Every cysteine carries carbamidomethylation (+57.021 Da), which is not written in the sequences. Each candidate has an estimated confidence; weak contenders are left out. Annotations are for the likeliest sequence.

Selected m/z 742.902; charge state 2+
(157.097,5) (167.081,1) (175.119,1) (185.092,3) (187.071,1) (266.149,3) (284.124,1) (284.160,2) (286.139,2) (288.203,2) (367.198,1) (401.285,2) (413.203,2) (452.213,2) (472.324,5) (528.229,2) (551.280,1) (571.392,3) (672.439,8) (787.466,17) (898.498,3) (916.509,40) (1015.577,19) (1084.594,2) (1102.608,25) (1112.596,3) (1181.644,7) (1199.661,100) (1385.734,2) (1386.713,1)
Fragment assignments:
ion	m/z
y1 +R	175.119
y2 +L	288.203
y3 +I	401.285
y4 +A	472.324
y5 +V	571.392
y6 +T	672.439
y7 +D	787.466
y8 +E	916.509
y9 +V	1015.577
y10 +S	1102.608
y11 +P	1199.661
y13 +GE	1385.734
b2 +VG	157.097
b3 +E	286.139
y8-H2O	898.498
y10-H2O	1084.594
y11-H2O	1181.644
b5-H2O	452.213
b6-H2O	551.280
internal PS-H2O	167.081
internal PS	185.092
internal GE	187.071
internal PSV-H2O	266.149
internal GEP	284.124
internal PSV	284.160
internal EPSV	413.203
internal PSVED	528.229
Best hit: VGEPSVEDTVAILR
Match confidence: 0.99
Elemental formula: C64H109N17O23
Calculated monoisotopic mass: 1483.7882 Da
Share of listed intensity explained: 98%
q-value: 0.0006
Source protein: Chaperone protein ClpB (clpB, A0A6N2SB07)
Location: 338-351
Peptide ends: one end was not made by the enzyme

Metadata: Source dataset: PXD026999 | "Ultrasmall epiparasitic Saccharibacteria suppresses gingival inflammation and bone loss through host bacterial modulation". The biological material was derived from Schaalia odontolytica. Conditions of this sample: material: cell wall; medium: brain heart infusion (BHI) broth; time: 24 h growth; extract: mutanolysin-released cell wall proteins. Protease for the digest: trypsin. Instrument used: Orbitrap Fusion.